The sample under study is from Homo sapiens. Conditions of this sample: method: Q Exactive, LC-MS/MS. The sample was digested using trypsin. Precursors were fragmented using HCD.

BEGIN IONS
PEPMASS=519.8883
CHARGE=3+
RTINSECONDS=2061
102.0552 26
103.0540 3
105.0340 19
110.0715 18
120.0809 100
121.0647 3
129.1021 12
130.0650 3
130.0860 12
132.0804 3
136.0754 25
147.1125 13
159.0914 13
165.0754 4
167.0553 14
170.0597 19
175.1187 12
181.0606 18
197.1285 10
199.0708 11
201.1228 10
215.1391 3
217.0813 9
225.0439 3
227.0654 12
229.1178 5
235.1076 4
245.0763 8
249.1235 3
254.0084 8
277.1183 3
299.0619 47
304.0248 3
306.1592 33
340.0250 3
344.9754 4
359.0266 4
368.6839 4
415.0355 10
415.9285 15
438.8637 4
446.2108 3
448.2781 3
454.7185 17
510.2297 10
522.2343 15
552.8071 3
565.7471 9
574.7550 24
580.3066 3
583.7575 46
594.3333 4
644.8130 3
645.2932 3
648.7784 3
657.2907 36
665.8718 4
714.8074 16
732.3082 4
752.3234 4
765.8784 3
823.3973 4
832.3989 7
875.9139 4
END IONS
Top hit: EDFEERTESEMR 99%
Modified residues: none | Formula: C62H96N18O27S | Monoisotopic mass: 1556.6413 Da | Mass error: +1.1 ppm | Share of listed intensity explained: 49% | Protein: Lethal(3)malignant brain tumor-like protein 3 (L3MBTL3, Q96JM7) | Precursor neutral mass: 1556.643 Da | Order not shown by the fragments: T7-E8, S9-E10
What each peak is:
y1+ 175.1187
y2+ 306.1592
y4+ 522.2343
y6+ 752.3234
y7++ 454.7185
y9++ 583.7575
y10++ 657.2907
y11++ 714.8074
b2+ 245.0763
y8-H2O++ 510.2297
y9-H2O++ 574.7550
y10-NH3++ 648.7784
b2-H2O+ 227.0654
a1+ 102.0552
a2+ 217.0813
int. FE-CO 249.1235
int. FE 277.1183
immonium F 120.0809